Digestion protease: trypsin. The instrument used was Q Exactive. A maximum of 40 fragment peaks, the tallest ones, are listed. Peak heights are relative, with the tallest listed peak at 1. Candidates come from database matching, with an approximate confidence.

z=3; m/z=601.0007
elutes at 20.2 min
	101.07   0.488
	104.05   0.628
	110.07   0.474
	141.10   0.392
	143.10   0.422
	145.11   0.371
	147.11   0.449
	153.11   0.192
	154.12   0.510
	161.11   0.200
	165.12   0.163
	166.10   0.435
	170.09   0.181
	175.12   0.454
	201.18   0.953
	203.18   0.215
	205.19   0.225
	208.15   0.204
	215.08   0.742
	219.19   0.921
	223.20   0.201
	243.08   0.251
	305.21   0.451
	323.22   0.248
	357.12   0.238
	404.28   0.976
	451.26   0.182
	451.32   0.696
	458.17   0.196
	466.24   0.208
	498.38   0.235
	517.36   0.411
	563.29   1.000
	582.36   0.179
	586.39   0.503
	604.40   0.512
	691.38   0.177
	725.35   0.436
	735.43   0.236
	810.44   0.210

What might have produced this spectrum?
(itraq8)-VISMQQGGNMK(itraq8) - secure

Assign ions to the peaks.
ion	m/z
Q immonium	101.07
M immonium	104.05
whole tag	305.21
b1	404.28
y1	451.32
b2	517.36
y2	582.36
b3-H2O	586.39
b3	604.40
b4	735.43
y5	810.44